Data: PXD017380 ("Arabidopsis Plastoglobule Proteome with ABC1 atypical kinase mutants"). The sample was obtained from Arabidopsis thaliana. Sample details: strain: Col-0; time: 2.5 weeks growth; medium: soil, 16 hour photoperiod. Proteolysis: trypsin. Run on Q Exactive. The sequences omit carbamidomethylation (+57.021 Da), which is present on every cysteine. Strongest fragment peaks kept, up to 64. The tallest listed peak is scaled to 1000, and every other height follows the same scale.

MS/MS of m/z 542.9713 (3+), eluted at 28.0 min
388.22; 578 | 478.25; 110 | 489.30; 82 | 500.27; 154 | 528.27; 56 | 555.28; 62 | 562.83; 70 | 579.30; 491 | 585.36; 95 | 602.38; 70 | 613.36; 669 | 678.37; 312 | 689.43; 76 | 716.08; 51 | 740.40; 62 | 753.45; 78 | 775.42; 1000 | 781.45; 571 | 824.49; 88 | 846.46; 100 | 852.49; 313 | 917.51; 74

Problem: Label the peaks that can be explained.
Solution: 579.30 -> y(5); 678.37 -> y(6) +V; 775.42 -> y(7) +P; 388.22 -> y(7)++; 846.46 -> y(8) +A; 500.27 -> b(4); 613.36 -> b(5) +L; 781.45 -> b(7) +PA; 852.49 -> b(8) +A; 585.36 -> a(5); 753.45 -> a(7); 824.49 -> a(8); 528.27 -> internal PVTTE

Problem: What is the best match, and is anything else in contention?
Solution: KEEILPAAPVTTETK, 99%

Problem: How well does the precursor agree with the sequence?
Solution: The calculated value is m/z 542.9698, and the resulting error is +2.7 ppm.

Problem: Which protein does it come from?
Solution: Patellin-2 (PATL2, Q56ZI2), residues 211 to 225; the same sequence is also encoded elsewhere (other genes: 3).

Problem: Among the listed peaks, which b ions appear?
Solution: b4, b5, b7 and b8.